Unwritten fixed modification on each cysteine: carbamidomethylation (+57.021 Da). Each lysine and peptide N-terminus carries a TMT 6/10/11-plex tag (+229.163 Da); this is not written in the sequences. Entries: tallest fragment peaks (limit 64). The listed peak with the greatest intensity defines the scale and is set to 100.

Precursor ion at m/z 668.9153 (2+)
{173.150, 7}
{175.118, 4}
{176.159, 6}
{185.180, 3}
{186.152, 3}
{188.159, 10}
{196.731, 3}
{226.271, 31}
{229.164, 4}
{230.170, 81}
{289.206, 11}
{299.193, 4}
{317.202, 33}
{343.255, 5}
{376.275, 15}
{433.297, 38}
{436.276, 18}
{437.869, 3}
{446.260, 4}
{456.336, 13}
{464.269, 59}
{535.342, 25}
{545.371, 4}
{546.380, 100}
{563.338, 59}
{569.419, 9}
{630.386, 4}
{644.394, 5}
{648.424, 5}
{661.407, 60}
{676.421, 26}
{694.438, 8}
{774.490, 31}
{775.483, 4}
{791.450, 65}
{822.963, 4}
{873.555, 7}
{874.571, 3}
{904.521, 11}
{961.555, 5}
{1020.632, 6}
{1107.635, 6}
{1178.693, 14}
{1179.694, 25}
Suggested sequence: SFVLN(deam)LGK, 99%
Theoretical neutral mass: 1335.8168 Da
Precursor mass error: -0.6 ppm
Bond coverage: 7 of 7
Protein's organism: Homo sapiens
Measured neutral mass: 1335.816 Da
Annotation: 546.380 y3+, 230.170 whole tag, 791.450 b5+, 661.407 y4+, 464.269 b2+, 563.338 b3+, 433.297 y2+, 317.202 b1+, 774.490 y5+, 676.421 b4+, 535.342 a3+, 436.276 a2+, 376.275 y1+, 289.206 a1+, 873.555 y6+, 1020.632 y7+, 648.424 a4+, 961.555 b7+, 446.260 b2-H2O+

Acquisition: The sample derives from Homo sapiens. Sample details: strain: SaOS-2; material: osteosarcoma cells; tmt mix: MST4 overexpression and empty vector control, three replicates each. Enzyme used for proteolysis: trypsin. The instrument was Orbitrap Fusion, and the fragmentation method was HCD.